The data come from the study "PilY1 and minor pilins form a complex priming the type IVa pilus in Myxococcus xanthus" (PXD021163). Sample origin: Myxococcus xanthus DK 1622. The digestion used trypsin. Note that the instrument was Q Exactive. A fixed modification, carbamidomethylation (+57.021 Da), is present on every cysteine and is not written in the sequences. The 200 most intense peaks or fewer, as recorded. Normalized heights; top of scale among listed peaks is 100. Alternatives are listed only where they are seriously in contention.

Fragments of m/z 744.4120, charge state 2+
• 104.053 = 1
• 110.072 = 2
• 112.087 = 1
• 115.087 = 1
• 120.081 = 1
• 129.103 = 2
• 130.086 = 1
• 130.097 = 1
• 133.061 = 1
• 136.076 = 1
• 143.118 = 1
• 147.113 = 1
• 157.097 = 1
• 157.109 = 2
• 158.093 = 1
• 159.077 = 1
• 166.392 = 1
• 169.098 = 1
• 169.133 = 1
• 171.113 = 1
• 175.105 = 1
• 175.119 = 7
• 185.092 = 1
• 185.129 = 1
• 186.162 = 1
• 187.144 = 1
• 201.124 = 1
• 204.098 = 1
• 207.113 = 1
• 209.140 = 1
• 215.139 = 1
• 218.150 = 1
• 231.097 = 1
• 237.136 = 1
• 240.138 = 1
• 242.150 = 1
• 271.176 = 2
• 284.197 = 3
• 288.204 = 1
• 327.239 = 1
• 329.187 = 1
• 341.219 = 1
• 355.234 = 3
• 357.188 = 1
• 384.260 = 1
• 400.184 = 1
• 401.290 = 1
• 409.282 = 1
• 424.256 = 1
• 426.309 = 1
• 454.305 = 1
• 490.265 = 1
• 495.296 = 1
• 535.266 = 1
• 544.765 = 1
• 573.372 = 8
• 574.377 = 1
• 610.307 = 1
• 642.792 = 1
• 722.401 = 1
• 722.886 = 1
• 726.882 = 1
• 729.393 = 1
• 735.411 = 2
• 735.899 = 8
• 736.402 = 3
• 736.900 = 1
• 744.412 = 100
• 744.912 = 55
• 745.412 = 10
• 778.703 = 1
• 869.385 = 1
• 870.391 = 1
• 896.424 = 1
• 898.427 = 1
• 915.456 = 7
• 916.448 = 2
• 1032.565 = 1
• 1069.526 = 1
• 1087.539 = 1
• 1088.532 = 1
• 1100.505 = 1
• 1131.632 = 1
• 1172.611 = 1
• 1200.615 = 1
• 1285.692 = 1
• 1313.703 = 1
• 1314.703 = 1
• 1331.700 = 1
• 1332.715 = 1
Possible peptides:
- RAEVASSVDATLLR 99%
Chemical formula: C62H110N20O22; Monoisotopic mass: 1486.8104 Da; Mass error: -0.6 ppm; Matched intensity: 86%; Backbone bonds with an ion: 7 of 13; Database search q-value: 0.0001; Protein match: Uncharacterized protein (MXAN_5727, Q1D0F8); Taxon: Myxococcus xanthus; Precursor neutral mass: 1486.809 Da
Annotation:
  744.412 parent++
  744.912 parent++ isotope
  745.412 parent++ 2nd isotope
  735.899 parent-NH3++
  573.372 y5
  175.119 y1
  915.456 b9
  736.402 parent-NH3++ isotope
  735.411 parent-H2O++
  157.109 y1-H2O
  271.176 y2-NH3
  1313.703 b13
  357.188 b3
  736.900 parent-NH3++ 2nd isotope
  574.377 y5 isotope
  1331.700 y13
  171.113 internal VA
  1087.539 b11
  1131.632 y11
  112.087 R-NH3 immonium
  329.187 a3
  535.266 b11-H2O++
  1314.703 b13 isotope
  1032.565 y10
  159.077 internal AS
  1069.526 b11-H2O
  143.118 internal VA-CO
  1332.715 y13 isotope
  1200.615 b12
  898.427 b9-NH3
  158.093 y1-NH3
  384.260 y3-NH3
  288.204 y2
  187.144 internal TL-CO
  215.139 internal TL
  401.290 y3